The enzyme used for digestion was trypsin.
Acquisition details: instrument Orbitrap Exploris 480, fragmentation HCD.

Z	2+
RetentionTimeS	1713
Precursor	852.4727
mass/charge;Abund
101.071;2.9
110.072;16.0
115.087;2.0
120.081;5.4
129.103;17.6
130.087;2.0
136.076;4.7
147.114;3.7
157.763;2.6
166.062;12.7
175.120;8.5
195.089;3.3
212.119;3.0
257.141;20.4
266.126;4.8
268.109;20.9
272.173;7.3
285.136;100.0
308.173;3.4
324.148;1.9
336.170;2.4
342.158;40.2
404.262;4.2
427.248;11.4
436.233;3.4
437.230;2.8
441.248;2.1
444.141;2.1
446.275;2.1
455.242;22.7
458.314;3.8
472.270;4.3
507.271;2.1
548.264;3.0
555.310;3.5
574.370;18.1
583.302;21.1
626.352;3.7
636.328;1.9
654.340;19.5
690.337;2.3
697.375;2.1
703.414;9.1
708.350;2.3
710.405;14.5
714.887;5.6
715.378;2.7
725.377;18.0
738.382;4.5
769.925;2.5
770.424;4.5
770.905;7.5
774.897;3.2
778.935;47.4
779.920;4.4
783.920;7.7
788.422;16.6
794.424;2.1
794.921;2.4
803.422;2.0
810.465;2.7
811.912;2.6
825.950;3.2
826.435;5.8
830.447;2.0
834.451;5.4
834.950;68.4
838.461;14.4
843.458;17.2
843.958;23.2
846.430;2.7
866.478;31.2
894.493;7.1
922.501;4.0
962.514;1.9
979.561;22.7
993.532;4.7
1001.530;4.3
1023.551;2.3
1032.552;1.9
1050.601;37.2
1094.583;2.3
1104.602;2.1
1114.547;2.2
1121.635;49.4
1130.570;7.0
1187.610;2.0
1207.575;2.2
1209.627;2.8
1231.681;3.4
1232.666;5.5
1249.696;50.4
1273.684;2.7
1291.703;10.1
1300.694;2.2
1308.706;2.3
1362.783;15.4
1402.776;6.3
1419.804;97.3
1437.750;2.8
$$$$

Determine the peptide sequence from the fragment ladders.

The precursor ion at m/z 852.4727 carries charge 2+, so its neutral mass is 1702.931 Da.

y series, read from the C-terminus, starting from water plus a proton (19.018):
y1 147.114: +128.096 = K
y3 404.262: +257.148 = tentatively E + K, or R + T, order unknown
y5 574.370: +170.108 = tentatively A + V, or G + L/I, order unknown
y6 703.414: +129.044 = E
y7 866.478: +163.064 = Y
y8 979.561: +113.083 = L/I
y9 1050.601: +71.040 = A
y10 1121.635: +71.034 = A
y11 1249.696: +128.061 = Q
y12 1362.783: +113.087 = L/I
y13 1419.804: +57.021 = G
End of the y ladder to MH+: 284.13 = tentatively F + H, order unknown

b ladder (N-terminus first), start = proton (1.007):
b2 285.136: +284.129 = tentatively F + H, order unknown
b3 342.158: +57.022 = G
b4 455.242: +113.084 = L/I
b5 583.302: +128.060 = Q
b6 654.340: +71.038 = A
b7 725.377: +71.037 = A
b8 838.461: +113.084 = L/I
b9 1001.530: +163.069 = Y
b10 1130.570: +129.040 = E

Putting the steps together: [284.129 Da]GLQAALYE[170.108 Da][257.148 Da]K. This is not a full sequence. Read L as L or I.

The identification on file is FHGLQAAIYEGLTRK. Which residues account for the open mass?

284.129 = FH (calculated 284.127)
170.108 = GL (calculated 170.106)
257.148 = TR (calculated 257.149)
Whole peptide: calculated 1702.915 Da, measured 1702.931.

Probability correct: 99%
Explained peaks: [(285.136, "b2"), (1419.804, "y13"), (1249.696, "y11"), (1121.635, "y10"), (778.935, "y14²⁺"), (342.158, "b3"), (1050.601, "y9"), (866.478, "y7"), (843.958, "p-NH3²⁺"), (979.561, "y8"), (455.242, "b4"), (583.302, "b5"), (257.141, "a2"), (654.340, "b6"), (574.370, "y5"), (725.377, "b7"), (129.103, "y1-H2O"), (843.458, "p-H2O²⁺"), (110.072, "immonium H"), (1362.783, "y12"), (710.405, "y13²⁺"), (838.461, "b8"), (427.248, "a4"), (703.414, "y6"), (770.905, "b14-NH3²⁺"), (1130.570, "b10"), (1402.776, "y13-NH3"), (1232.666, "y11-NH3"), (120.081, "immonium F"), (136.076, "immonium Y"), (770.424, "y14-NH3²⁺"), (1001.530, "b9"), (404.262, "y3"), (147.114, "y1"), (555.310, "a5"), (308.173, "internal HGL"), (1231.681, "y11-H2O"), (436.233, "internal HGLQ"), (195.089, "internal HG"), (101.071, "immonium Q"), (437.230, "b4-H2O"), (810.465, "a8"), (769.925, "y14-H2O²⁺"), (708.350, "b7-NH3"), (1104.602, "y10-NH3"), (130.087, "y1-NH3"), (324.148, "b3-H2O"), (636.328, "b6-H2O")]